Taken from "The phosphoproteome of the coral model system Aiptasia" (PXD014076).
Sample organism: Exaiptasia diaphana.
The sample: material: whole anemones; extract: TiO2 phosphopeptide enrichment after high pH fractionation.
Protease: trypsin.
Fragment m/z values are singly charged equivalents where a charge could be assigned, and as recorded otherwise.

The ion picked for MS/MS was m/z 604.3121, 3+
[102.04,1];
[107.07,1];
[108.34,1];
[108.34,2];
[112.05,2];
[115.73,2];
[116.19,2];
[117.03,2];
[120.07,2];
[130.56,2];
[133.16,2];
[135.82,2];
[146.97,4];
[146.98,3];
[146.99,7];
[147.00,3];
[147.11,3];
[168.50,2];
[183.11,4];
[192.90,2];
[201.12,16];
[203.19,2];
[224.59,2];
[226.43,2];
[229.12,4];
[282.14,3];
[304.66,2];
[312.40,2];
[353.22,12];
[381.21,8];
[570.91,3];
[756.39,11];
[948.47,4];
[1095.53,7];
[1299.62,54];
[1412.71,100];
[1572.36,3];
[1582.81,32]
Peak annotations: {"147.11": "y1", "948.47": "y9", "1095.53": "y10", "1299.62": "y12", "1412.71": "y13", "756.39": "y14²⁺", "1582.81": "y15", "229.12": "b2", "282.14": "b3-H2O", "381.21": "b4-H2O", "201.12": "a2"}
Hits:
* EVAVIGFFADKESEAAK (90%)
Modifications: none | Elemental formula: C82H127N19O27 | Error: -0.2 ppm | Intensity explained: 76% | Cleavages seen: 7 of 16 | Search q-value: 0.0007 | Protein match: Protein disulfide-isomerase (A0A913X8F3) | Neutral mass: 1809.914 Da | Residues whose order the peaks leave open: E1-V2, G6-F7, A9-A16